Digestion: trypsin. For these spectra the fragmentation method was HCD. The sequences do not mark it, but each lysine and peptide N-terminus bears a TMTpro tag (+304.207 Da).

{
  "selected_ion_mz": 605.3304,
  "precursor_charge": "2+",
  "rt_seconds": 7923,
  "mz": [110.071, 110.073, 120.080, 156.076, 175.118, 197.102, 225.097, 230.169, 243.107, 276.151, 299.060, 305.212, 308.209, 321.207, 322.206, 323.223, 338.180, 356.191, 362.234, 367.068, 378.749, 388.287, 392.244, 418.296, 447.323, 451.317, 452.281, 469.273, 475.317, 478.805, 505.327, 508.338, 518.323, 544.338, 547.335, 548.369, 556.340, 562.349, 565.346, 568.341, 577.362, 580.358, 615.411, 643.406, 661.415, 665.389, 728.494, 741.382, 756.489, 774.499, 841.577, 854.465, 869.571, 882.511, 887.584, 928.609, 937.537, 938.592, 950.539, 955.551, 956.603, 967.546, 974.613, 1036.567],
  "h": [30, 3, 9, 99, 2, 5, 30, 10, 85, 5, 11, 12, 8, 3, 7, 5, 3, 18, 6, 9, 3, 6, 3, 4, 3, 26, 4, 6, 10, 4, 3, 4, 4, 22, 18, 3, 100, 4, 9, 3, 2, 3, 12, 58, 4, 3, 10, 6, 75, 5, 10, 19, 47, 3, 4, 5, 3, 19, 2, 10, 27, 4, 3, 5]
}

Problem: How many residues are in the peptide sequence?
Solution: 8 residues.

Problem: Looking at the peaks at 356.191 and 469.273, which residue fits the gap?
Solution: Peak-to-peak difference 113.082; matches leucine or isoleucine (L/I), residue mass 113.084.

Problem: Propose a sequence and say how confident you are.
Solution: GLS[Phospho]VLLSH - secure, 99%

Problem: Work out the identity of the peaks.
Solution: 110.07 [imm H], 156.08 [y1], 225.10 [y2-18], 243.11 [y2], 305.21 [whole tag], 338.18 [y3-18], 356.19 [y3], 362.23 [b1], 447.32 [a2], 469.27 [y4], 475.32 [b2], 544.34 [b3-98], 556.34 [parent-98^2], 568.34 [y5], 643.41 [b4-98], 741.38 [b4], 756.49 [b5-98], 854.47 [b5], 869.57 [b6-98], 956.60 [b7-98], 967.55 [b6], 1036.57 [b7-18]

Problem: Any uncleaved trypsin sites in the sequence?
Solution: Missed sites: 0.

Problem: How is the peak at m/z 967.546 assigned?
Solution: The ion b6 gives the peak at m/z 967.546; it corresponds to the first 6 residues (GLSVLL), charge 1+.

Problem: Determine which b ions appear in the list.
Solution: b1, b2, b4, b5 and b6.